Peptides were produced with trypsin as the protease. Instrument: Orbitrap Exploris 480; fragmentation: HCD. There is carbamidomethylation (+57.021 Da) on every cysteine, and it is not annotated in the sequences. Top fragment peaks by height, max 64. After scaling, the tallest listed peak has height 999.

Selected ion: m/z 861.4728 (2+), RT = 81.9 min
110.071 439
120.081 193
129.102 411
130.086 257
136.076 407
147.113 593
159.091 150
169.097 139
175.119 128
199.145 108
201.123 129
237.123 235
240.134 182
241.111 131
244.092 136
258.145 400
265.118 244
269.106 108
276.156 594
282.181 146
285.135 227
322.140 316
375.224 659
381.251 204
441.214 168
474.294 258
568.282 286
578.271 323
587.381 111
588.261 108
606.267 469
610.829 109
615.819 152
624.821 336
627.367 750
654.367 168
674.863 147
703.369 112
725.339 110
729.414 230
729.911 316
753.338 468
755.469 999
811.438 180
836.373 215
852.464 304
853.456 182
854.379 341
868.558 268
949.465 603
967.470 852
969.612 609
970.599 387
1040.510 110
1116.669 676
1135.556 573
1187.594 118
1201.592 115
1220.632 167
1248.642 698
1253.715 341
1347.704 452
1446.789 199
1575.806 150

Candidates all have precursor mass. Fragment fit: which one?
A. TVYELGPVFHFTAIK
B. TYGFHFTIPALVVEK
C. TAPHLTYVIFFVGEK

The answer is B, TYGFHFTIPALVVEK.

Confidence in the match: high, 90%
Marked peaks:
y1+ +K	147.113
y2+ +E	276.156
y3+ +V	375.224
y4+ +V	474.294
y5+ +L	587.381
y7+ +PA	755.469
y8+ +I	868.558
y9+ +T	969.612
y10+ +F	1116.669
y11+ +H	1253.715
y11++	627.367
y13++ +GF	729.414
b2+ +TY	265.118
b3+ +G	322.140
b5+ +FH	606.267
b6+ +F	753.338
b7+ +T	854.379
b8+ +I	967.470
b10+ +PA	1135.556
b10++	568.282
b11+ +L	1248.642
b11++	624.821
b12+ +V	1347.704
b13+ +V	1446.789
b14+ +E	1575.806
y1-H2O+	129.102
y1-NH3+	130.086
y2-H2O+	258.145
b5-H2O+	588.261
b7-H2O+	836.373
b8-H2O+	949.465
b11-H2O++	615.819
a2+	237.123
a5+	578.271
a6+	725.339
precursor-H2O++	852.464
PA internal	169.097
VV internal	199.145
IPA internal	282.181
FH internal	285.135
PALV internal	381.251
imm(H)	110.071
imm(F)	120.081
imm(Y)	136.076
y13++ 13C	729.911